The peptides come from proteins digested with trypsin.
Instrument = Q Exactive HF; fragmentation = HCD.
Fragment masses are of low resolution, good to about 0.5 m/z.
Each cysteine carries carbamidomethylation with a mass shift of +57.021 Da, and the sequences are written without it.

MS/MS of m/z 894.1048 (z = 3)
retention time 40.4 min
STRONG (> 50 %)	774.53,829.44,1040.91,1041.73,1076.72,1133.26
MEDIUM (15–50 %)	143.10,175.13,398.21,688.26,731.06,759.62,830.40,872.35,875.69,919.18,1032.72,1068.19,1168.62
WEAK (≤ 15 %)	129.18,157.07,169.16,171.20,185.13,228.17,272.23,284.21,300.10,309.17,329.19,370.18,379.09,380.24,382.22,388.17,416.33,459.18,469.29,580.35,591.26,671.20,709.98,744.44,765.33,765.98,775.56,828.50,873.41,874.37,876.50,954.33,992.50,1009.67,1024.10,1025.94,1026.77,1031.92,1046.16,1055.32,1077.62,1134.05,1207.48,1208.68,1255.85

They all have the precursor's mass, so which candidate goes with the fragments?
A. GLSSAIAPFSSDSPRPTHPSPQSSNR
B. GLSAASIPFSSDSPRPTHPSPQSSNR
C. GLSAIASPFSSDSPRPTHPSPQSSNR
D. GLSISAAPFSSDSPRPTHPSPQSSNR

The answer is A, GLSSAIAPFSSDSPRPTHPSPQSSNR. Tally of matched b and y ions: 20 for A, 18 for B, 18 for C and 18 for D.

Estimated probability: 0.99
Fragment assignments:
| m/z | ion |
|---|---|
| 143.10 | a2 |
| 157.07 | y1-H2O |
| 171.20 | b2 |
| 175.13 | y1 |
| 388.17 | y7++ or a5 |
| 398.21 | b5-H2O |
| 416.33 | b5 |
| 591.26 | y5 |
| 671.20 | y6-NH3 |
| 688.26 | y6 |
| 731.06 | y13++ |
| 774.53 | y14++ |
| 872.35 | y8 |
| 873.41 | y8 isotope |
| 875.69 | y16++ |
| 919.18 | y17++ |
| 992.50 | y18++ |
| 1040.91 | y19++ |
| 1076.72 | y20++ |
| 1133.26 | y21++ |
| 1168.62 | y22++ |
| 1207.48 | y11 |
| 1208.68 | y11 isotope |
| 1255.85 | y24++ |